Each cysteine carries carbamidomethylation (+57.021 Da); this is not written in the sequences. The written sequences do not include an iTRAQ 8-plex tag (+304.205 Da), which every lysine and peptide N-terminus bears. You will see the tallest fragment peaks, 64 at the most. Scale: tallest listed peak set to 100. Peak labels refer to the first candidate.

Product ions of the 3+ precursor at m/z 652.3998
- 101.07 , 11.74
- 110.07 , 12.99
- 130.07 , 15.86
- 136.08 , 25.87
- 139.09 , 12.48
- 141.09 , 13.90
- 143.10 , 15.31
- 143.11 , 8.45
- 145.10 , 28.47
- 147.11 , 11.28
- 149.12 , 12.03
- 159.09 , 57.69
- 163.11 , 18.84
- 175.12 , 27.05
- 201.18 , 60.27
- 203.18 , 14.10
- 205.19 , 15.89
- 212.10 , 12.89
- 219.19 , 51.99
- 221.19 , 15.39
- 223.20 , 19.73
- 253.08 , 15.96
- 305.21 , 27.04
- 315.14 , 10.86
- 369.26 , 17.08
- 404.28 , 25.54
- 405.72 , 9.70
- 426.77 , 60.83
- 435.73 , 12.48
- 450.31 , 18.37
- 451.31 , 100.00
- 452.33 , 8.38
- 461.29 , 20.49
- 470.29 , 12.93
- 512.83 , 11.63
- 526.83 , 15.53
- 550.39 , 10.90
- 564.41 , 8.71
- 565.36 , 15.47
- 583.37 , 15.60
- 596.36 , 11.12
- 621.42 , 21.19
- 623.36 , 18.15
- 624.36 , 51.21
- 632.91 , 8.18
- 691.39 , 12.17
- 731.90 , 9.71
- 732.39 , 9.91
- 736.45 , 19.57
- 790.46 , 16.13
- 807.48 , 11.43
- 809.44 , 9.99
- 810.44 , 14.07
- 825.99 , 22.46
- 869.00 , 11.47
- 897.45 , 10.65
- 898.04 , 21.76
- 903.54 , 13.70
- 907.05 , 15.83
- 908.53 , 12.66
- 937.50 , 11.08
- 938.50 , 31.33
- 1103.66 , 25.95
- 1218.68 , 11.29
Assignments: imm(Q) = 101.07, y1 = 175.12, b1^2 = 369.26, b2^2 = 426.77, b3^2 = 470.29, b4^2 = 526.83, b5^2 = 583.37, b6^2 = 632.91, y5 = 691.39, y6 = 790.46, y7 = 903.54, y9 = 1103.66, y10 = 1218.68
Peptide matches:
  KDSLLVQQLFR, probability 99%
Modified residues: only the fixed ones | Chemical formula: C75[13C]14H151N23[15N]2O23 | Theoretical neutral mass: 1954.1825 Da | Precursor error: -2.5 ppm | Cleavages seen: 7 of 10 | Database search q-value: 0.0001 | Source protein: Spectrin alpha chain (C7M84_018870, A0A3R7LUE4) | Residues: 785-795 | Taxon: Penaeus vannamei | Measured neutral mass: 1954.178 Da

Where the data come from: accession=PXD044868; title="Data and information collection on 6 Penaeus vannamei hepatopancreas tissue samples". Sample origin: Penaeus vannamei. Recorded for this sample: material: hepatopancreas; treatment: white spot syndrome virus infection; time: 12 h post infection. Digested with trypsin. Measured on Q Exactive HF.